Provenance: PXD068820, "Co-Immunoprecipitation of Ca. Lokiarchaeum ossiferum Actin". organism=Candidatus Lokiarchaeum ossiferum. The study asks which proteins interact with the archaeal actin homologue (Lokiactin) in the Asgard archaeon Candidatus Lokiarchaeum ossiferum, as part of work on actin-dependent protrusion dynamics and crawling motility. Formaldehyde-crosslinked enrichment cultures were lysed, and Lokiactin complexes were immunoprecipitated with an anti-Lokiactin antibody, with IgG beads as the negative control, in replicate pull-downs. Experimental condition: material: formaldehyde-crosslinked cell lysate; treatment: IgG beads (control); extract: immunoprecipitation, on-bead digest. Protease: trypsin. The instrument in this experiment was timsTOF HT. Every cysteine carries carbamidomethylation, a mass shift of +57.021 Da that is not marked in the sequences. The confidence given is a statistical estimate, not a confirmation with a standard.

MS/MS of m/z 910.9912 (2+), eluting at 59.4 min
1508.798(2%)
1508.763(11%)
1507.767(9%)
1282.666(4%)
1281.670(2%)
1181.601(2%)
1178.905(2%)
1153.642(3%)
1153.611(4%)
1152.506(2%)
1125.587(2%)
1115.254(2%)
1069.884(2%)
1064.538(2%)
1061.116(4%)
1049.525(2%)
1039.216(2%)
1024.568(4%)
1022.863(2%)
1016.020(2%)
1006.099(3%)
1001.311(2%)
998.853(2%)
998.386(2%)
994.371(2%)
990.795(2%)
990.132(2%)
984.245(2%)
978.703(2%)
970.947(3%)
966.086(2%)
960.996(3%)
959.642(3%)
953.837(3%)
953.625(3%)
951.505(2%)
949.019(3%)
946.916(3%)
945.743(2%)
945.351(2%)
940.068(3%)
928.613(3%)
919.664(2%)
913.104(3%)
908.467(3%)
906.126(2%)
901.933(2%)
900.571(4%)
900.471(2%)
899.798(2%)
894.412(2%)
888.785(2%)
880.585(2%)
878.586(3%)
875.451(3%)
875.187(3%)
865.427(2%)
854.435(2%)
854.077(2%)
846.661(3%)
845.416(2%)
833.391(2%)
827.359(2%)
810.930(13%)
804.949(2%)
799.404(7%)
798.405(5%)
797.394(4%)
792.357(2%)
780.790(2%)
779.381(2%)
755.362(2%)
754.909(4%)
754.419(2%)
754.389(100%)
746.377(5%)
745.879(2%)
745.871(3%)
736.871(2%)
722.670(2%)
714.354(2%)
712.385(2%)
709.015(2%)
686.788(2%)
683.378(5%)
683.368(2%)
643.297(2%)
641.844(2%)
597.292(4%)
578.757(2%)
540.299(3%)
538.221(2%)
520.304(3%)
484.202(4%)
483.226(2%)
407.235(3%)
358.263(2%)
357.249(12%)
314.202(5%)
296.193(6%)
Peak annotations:
y3 +PLK 357.249
y4 +Y 520.304
y5 +Y 683.378
y6 +D 798.405
y8 +IL 1024.568
y9 +E 1153.611
y10 +Q 1281.670
y12 +PE 1507.767
y12++ 754.389
y13++ +I 810.930
y14++ +S 854.435
b3 +ISI 314.202
b5 +PE 540.299
b7 +QE 797.394
y12-NH3++ 745.871
b3-H2O 296.193
b7-H2O 779.381
internal-PEQE 484.202
y12 isotope 1508.763
First choice: ISIPEQEILDYYPLK
Assignment confidence: high, 99%
Modified residues: none
Chemical formula: C86H133N17O26
Calculated mass: 1819.9608 Da
Precursor error: +3.9 ppm
Backbone bonds with an ion: 10 of 14
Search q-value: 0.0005
Protein: Small ribosomal subunit protein eS4 (rps4e, A0ABY6HV52)
Protein's organism: Candidatus Lokiarchaeum
Observed mass: 1819.968 Da
Order taken from the database: P4-E5, P13-K15